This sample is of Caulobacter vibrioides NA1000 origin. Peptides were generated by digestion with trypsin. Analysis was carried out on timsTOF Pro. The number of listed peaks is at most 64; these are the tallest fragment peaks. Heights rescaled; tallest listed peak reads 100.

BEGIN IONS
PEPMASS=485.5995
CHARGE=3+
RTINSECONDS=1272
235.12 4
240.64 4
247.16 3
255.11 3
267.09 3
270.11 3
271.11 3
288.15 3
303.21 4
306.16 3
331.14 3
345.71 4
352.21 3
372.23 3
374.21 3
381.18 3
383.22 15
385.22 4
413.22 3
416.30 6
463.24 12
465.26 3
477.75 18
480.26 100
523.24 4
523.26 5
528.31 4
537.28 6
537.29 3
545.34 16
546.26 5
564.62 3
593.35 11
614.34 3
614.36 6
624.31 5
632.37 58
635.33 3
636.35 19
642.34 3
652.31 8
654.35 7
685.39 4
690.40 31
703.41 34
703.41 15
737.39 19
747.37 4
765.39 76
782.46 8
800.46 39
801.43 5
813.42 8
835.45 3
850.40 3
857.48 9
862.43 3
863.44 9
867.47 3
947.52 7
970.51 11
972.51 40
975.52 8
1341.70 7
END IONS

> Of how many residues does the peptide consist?
Its length is 13 residues.

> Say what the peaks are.
y3 = 383.22; y4 = 480.26; y4++ = 240.64; y5 = 593.35; y6 = 690.40; y6++ = 345.71; y12 = 1341.70; b3 = 385.22; b6 = 636.35; b7 = 765.39; b8 = 862.43; b9 = 975.52; y4-NH3 = 463.24; y7-H2O = 801.43; b7-H2O = 747.37; a7 = 737.39; int PH = 235.12; int PHA = 306.16; int PPGE = 381.18

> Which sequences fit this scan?
LDRPPGEPLPHAR
Certainty: very high
Alternative assignments: none

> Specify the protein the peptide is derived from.
TetR-family transcriptional regulator (CCNA_00811, A0A0H3C7V1), residues 122 to 134.